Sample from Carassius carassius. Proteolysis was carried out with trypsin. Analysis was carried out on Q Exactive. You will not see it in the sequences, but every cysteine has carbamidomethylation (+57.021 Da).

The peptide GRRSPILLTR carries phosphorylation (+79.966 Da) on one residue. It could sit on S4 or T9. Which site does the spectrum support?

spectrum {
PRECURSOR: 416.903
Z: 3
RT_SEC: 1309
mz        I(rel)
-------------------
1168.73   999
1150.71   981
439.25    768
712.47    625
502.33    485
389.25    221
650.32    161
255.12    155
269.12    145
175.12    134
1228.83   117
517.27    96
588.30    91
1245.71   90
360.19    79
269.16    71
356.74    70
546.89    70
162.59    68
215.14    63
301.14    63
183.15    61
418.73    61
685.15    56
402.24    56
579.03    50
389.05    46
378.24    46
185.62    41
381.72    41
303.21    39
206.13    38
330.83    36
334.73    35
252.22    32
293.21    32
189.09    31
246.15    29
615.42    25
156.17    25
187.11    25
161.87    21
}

The site is S4, that is, GRRS[Phospho]PILLTR. The assignment to S4 agrees with y3 at 389.25, y4 at 502.33 and y6 at 712.47, while the assignment to T9 does not.

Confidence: 0.99
Interpreted peaks: {"175.12": "y1", "185.62": "b3^2+", "269.12": "b4^2+", "356.74": "y6^2+", "389.25": "y3", "439.25": "b4-H3PO4", "502.33": "y4", "615.42": "y5", "712.47": "y6"}